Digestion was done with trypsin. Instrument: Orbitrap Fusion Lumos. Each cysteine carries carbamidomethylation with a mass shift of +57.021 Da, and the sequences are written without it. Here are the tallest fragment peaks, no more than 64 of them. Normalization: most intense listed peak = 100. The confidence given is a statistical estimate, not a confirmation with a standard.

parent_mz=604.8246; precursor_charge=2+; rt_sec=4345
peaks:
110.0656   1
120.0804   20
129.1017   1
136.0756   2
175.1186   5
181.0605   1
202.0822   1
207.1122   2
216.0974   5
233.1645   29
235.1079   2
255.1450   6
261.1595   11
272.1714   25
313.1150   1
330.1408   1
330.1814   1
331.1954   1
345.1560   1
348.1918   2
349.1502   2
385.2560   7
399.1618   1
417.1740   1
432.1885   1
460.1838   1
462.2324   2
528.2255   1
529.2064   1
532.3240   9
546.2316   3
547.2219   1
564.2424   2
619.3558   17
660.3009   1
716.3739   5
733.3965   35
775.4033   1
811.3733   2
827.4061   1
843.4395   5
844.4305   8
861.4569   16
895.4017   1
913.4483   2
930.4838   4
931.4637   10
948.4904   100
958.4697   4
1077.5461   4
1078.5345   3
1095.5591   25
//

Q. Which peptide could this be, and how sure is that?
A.
1. IFSQNSFIPR (99%)

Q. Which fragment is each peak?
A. imm(F) = 120.0804; y1 = 175.1186; int NS = 202.0822; int FS-CO = 207.1122; int SQ = 216.0974; a2 = 233.1645; int FS = 235.1079; y2-NH3 = 255.1450; b2 = 261.1595; y2 = 272.1714; int SQN = 330.1408; b3-H2O = 330.1814; b3 = 348.1918; int NSF = 349.1502; y3 = 385.2560; int SQNS = 417.1740; int NSFI = 462.2324; y4 = 532.3240; y5 = 619.3558; b6-NH3 = 660.3009; y6-NH3 = 716.3739; y6 = 733.3965; y7-H2O = 843.4395; y7-NH3 = 844.4305; y7 = 861.4569; y8-H2O = 930.4838; y8-NH3 = 931.4637; y8 = 948.4904; y9-H2O = 1077.5461; y9-NH3 = 1078.5345; y9 = 1095.5591

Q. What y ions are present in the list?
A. y1, y2, y3, y4, y5, y6, y7, y8 and y9.

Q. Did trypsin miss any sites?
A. It has none.